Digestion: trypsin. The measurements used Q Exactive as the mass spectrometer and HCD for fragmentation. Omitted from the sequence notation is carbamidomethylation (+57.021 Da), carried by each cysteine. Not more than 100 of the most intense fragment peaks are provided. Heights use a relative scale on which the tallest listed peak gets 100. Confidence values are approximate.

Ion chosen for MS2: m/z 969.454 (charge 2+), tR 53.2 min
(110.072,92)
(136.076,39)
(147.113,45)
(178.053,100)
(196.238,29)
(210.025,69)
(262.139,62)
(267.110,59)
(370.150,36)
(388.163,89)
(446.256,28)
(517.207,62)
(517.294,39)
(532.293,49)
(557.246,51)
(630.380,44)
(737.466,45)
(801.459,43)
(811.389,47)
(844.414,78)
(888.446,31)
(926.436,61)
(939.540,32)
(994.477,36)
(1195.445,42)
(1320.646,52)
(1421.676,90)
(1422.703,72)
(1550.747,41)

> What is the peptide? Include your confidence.
YSHETFDDAEILAALDK
Est. probability: 90%
Other possibilities: nothing close

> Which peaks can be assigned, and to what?
y1+ = 147.113, y2+ = 262.139, y4+ = 446.256, y5+ = 517.294, y6+ = 630.380, y12+ = 1320.646, y14+ = 1550.747, y15++ = 844.414, b3+ = 388.163, b4+ = 517.207, b10+ = 1195.445, b3-H2O+ = 370.150, int HE = 267.110, imm(H) = 110.072, imm(Y) = 136.076

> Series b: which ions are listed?
b3, b4 and b10.

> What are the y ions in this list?
y1, y2, y4, y5, y6, y12, y14 and y15.

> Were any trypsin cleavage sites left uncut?
No missed sites.

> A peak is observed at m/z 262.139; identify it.
m/z 262.139 is assigned as y2+, that is, the last 2 residues (DK), charge 1+.